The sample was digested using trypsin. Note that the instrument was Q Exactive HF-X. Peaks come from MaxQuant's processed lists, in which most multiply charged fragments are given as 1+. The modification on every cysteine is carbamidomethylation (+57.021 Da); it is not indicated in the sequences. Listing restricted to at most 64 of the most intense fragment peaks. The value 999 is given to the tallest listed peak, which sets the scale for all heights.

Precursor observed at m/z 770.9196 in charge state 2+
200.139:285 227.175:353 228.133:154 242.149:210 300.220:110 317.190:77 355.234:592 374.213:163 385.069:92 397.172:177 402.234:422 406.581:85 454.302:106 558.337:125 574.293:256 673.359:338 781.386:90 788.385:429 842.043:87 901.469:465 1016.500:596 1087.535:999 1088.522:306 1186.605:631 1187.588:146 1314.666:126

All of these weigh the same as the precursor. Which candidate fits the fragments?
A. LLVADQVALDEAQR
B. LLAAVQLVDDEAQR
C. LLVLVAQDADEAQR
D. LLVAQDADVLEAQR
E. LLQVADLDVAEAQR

Answer E: LLQVADLDVAEAQR.

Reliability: 0.99
Assignments: y3 at 374.213, y5 at 574.293, y6 at 673.359, y7 at 788.385, y8 at 901.469, y9 at 1016.500, y10 at 1087.535, y11 at 1186.605, y12 at 1314.666, b2 at 227.175, b3 at 355.234, b4 at 454.302, int. QV-CO at 200.139, int. QV at 228.133, int. LQ at 242.149